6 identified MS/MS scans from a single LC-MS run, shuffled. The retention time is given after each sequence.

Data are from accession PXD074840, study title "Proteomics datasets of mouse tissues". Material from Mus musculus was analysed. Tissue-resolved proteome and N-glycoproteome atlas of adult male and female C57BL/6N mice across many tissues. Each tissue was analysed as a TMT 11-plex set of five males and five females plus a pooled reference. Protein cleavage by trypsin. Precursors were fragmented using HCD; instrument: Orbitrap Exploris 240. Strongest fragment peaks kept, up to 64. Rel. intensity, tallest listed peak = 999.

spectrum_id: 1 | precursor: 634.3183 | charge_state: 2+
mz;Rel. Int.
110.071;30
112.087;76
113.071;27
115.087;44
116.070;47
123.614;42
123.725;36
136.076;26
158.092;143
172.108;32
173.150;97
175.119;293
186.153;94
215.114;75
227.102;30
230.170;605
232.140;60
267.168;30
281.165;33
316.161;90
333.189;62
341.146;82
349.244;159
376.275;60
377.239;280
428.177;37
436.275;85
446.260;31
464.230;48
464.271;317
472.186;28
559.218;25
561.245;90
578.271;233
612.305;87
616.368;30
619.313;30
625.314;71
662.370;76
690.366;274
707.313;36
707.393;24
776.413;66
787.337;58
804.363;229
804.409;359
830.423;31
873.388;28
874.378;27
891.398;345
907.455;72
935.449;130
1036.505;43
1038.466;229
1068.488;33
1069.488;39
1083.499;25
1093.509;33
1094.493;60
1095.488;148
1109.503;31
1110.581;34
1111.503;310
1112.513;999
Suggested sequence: (tmt)-FSPENMTGR
ID confidence: very high
Fragment ions:
ion	m/z
imm R-17	112.087
y1-17	158.092
y1	175.119
y2-17	215.114
int PE	227.102
whole tag	230.170
y2	232.140
y3-17	316.161
y3	333.189
int PEN	341.146
a1	349.244
b1	377.239
int SPEN	428.177
a2	436.275
b2-18	446.260
y4	464.230
b2	464.271
int PENM	472.186
y5-17	561.245
y5	578.271
p-18(2+)	625.314
a4	662.370
b4	690.366
y6	707.313
a5	776.413
y7-17	787.337
y7	804.363
b5	804.409
y8-18	873.388
y8-17	874.378
y8	891.398
a6	907.455
b6	935.449
b7	1036.505
b8	1093.509
Retention time: 37.9 min

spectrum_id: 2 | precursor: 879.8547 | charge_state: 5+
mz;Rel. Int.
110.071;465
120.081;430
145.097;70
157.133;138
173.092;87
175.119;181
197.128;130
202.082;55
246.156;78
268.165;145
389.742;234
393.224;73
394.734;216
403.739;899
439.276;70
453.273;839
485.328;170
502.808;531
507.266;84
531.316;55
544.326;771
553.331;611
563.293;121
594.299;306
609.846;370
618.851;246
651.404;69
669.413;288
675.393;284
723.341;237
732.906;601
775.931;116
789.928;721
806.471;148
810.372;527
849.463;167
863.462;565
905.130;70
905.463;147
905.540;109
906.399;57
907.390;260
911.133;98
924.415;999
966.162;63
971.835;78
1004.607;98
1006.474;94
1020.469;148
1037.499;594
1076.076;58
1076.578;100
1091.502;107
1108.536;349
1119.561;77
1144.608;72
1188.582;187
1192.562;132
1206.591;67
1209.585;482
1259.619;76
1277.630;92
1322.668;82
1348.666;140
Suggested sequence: (tmt)-AALPSHVVTMLDNFPTNLHPMSQLSAAITALNSESNFAR
ID confidence: very high
Fragment ions:
ion	m/z
imm H	110.071
imm F	120.081
int TA-28	145.097
int TA	173.092
y1	175.119
int NS	202.082
y2	246.156
y3	393.224
b6-18(2+)	394.734
b6(2+)	403.739
b7(2+)	453.273
b3	485.328
b8(2+)	502.808
y4	507.266
b9-18(2+)	544.326
b9(2+)	553.331
int PTNLH	563.293
y5	594.299
b10-18(2+)	609.846
b10(2+)	618.851
b5-18	651.404
b5	669.413
b11(2+)	675.393
y6	723.341
b12(2+)	732.906
b13(2+)	789.928
b6	806.471
y7	810.372
b14(2+)	863.462
b7	905.540
y8-18	906.399
y8-17	907.390
b23(3+)	911.133
y8	924.415
b8	1004.607
y9-17	1020.469
y9	1037.499
b18(2+)	1076.076
b18(2+) 13C	1076.578
y10-17	1091.502
y10	1108.536
b19(2+)	1144.608
y11-17	1192.562
y11	1209.585
y12	1322.668
Retention time: 85.8 min

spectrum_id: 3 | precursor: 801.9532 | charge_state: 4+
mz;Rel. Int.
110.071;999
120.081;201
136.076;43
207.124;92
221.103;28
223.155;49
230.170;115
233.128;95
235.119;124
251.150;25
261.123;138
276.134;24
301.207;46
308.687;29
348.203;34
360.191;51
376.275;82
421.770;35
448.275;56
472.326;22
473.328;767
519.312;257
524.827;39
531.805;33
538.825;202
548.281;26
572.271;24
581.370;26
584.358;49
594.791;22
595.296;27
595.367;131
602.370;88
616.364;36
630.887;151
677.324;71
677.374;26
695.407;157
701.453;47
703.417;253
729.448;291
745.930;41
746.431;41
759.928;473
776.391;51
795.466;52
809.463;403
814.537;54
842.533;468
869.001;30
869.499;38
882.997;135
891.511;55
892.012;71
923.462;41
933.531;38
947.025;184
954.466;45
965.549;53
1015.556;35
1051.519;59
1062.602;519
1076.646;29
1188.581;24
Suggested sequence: (tmt)-AFAPILPHLAEEVFQHIPYVTEPK(tmt)
ID confidence: very high
Fragment ions:
ion	m/z
imm H	110.071
imm F	120.081
imm Y	136.076
int PH-28	207.124
int HL-28	223.155
whole tag	230.170
int PY-28	233.128
int PH	235.119
int HL	251.150
int PY	261.123
int FQ	276.134
b1	301.207
int LPH	348.203
int PYV	360.191
y1	376.275
b2	448.275
y2	473.328
b3	519.312
y7(2+)	531.805
b8(2+)	538.825
int PHLAE	548.281
y3-18	584.358
b9(2+)	595.367
y3	602.370
b4	616.364
b10(2+)	630.887
int PHLAEE	677.324
b16(3+)	677.374
b11(2+)	695.407
a5	701.453
y4	703.417
b5	729.448
b12(2+)	759.928
b13(2+)	809.463
a6	814.537
b6	842.533
b14(2+)	882.997
b15(2+)	947.025
y6	965.549
b16(2+)	1015.556
y7	1062.602
b8	1076.646
Retention time: 89.9 min

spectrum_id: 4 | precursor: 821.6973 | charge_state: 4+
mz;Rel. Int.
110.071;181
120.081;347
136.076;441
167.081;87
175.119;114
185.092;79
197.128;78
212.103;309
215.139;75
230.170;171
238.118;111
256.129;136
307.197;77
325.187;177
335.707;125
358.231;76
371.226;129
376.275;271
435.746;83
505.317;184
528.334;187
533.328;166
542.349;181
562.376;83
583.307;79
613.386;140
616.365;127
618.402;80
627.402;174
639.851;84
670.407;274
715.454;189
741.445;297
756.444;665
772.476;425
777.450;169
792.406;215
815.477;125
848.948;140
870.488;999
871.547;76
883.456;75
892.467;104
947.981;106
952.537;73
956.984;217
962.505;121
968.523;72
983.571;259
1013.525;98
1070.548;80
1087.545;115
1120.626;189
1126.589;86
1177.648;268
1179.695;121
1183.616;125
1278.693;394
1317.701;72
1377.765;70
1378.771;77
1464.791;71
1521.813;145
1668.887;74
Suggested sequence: (tmt)-LAQAGAEILTYPSAFGSVTGPAHWEVLLR
ID confidence: very high
Fragment ions:
ion	m/z
imm H	110.071
imm F	120.081
imm Y	136.076
int PS-18	167.081
y1	175.119
int PS	185.092
int LT-18	197.128
int LT	215.139
whole tag	230.170
int PSA-18	238.118
int PSA	256.129
b3	542.349
b4	613.386
y11(2+)	639.851
b5	670.407
b6	741.445
y6	815.477
b7	870.488
y7	952.537
y18(2+)	962.505
b8	983.571
y9	1120.626
y10	1177.648
b10-18	1179.695
y11	1278.693
y12	1377.765
y12 13C	1378.771
y13	1464.791
y14	1521.813
y15	1668.887
Retention time: 81.1 min

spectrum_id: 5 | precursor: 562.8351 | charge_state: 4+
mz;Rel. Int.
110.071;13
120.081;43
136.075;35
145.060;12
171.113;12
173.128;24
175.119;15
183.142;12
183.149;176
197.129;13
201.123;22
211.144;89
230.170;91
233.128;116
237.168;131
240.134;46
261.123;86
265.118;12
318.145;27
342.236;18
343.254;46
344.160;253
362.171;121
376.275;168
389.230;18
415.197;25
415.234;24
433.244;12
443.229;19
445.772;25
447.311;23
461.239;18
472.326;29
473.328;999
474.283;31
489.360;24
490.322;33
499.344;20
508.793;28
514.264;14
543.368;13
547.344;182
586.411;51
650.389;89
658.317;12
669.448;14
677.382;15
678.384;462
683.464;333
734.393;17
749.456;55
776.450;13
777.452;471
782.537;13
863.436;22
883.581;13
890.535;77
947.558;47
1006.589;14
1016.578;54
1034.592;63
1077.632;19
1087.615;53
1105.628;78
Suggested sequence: (tmt)-LFGMVLGSAPYTVPLPK(tmt)
ID confidence: very high
Fragment ions:
ion	m/z
imm F	120.081
imm Y	136.075
int GS	145.060
int LG	171.113
int TV-28	173.128
int PL-28	183.149
int VP	197.129
int TV	201.123
int PL	211.144
whole tag	230.170
int PY-28	233.128
y2(2+)	237.168
int PY	261.123
int YT	265.118
y4(2+)	342.236
b1	343.254
int PYT-18	344.160
int PYT	362.171
y1	376.275
int PYTV	461.239
y2	473.328
b2	490.322
b3	547.344
y3	586.411
a4	650.389
b4	678.384
y4	683.464
a5	749.456
b5	777.452
y5	782.537
y6	883.581
b6	890.535
b7	947.558
a8	1006.589
b8-18	1016.578
b8	1034.592
a9	1077.632
b9-18	1087.615
b9	1105.628
Retention time: 82.5 min

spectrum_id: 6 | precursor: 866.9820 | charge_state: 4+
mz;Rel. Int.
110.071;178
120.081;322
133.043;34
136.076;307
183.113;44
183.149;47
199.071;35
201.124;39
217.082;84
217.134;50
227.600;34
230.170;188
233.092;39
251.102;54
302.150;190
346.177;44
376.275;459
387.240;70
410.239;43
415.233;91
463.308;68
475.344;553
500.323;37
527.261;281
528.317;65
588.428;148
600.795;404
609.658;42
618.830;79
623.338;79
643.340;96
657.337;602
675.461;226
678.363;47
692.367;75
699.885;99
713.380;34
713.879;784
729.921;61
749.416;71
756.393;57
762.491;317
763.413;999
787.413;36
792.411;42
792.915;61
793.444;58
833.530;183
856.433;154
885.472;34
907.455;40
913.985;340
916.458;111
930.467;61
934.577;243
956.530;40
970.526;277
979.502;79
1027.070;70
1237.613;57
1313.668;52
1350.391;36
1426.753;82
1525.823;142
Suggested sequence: (tmt)-VNSEQEHFLIVPFGLLYSEVTASSLVK(tmt)
ID confidence: very high
Fragment ions:
ion	m/z
imm H	110.071
imm F	120.081
imm Y	136.076
int VT-18	183.113
int SE-18	199.071
int VT	201.124
int SE	217.082
whole tag	230.170
int YS-18	233.092
int YS	251.102
int PFG	302.150
y1	376.275
int PFGL	415.233
y2	475.344
b7(2+)	527.261
int PFGLL	528.317
y3	588.428
b8(2+)	600.795
b9(2+)	657.337
y4	675.461
b10(2+)	713.879
y5	762.491
b11(2+)	763.413
b5	787.413
y6	833.530
b13(2+)	885.472
b14(2+)	913.985
b6	916.458
y7	934.577
b15(2+)	970.526
b16(2+)	1027.070
b9	1313.668
b10	1426.753
b11	1525.823
Retention time: 92.1 min